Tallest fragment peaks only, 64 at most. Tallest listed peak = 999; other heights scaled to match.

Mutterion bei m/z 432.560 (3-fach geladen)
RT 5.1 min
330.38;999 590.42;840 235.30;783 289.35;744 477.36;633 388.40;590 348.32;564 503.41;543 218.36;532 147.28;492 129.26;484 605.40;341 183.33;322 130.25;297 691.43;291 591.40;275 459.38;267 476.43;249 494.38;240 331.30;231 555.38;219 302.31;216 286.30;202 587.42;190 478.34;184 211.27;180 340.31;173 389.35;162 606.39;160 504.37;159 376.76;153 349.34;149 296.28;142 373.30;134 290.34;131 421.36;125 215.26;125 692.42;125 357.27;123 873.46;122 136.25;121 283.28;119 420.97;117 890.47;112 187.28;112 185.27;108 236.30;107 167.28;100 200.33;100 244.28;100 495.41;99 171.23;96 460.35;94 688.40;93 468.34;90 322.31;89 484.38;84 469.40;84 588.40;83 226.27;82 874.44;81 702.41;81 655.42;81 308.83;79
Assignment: HPIEQTSDVAAK
ID confidence: firm
Not ruled out: nothing close
Modifications: none
Monoisotopic mass: 1294.6517 Da
Intensity explained: 55%
Bond coverage: 10 of 11
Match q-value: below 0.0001
Species: Nitrosopumilus maritimus
Measured neutral mass: 1294.658 Da
Annotated peaks:
| m/z | ion |
|---|---|
| 147.28 | y1 +K |
| 218.36 | y2 +A |
| 289.35 | y3 +A |
| 388.40 | y4 +V |
| 503.41 | y5 +D |
| 590.42 | y6 +S |
| 691.43 | y7 +T |
| 235.30 | b2 +HP |
| 348.32 | b3 +I |
| 477.36 | b4 +E |
| 605.40 | b5 +Q |
| 129.26 | y1-H2O |
| 459.38 | b4-H2O |
| 587.42 | b5-H2O |
| 890.47 | b8-H2O |
| 389.35 | y4 iso1 |
| 460.35 | b4-H2O iso1 |
| 478.34 | b4 iso1 |
| 591.40 | y6 iso1 |
| 606.39 | b5 iso1 |
| 692.42 | y7 iso1 |

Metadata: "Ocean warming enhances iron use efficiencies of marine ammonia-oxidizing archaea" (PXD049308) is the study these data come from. The biological source of the sample is Nitrosopumilus maritimus SCM1. The sample: strain: SCM1; material: whole cells; medium: trace metal clean medium with 1 mM ammonia. Cleaved with trypsin. Source instrument: Orbitrap Fusion. Expect fragment mass errors of up to 0.5 m/z.